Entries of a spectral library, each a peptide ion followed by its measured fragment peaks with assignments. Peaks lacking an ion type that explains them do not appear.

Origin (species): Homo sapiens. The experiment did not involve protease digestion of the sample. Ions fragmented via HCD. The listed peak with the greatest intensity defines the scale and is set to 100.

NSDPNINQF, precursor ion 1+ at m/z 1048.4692
[202.082,66] [b2]
[276.134,24] [y2-H2O]
[317.111,50] [b3]
[325.187,100] [int(PNI)]
[327.130,70] [int(DPN)]
[408.181,24] [y3]
[439.234,100] [int(PNIN)]
[511.181,27] [b5-NH3]
[528.208,32] [b5]
[623.280,41] [b6-H2O]
[624.259,47] [b6-NH3]
[641.290,89] [b6]
[715.341,46] [y6-NH3]
[732.373,82] [y6]
[755.327,39] [b7]
Reliability: 99%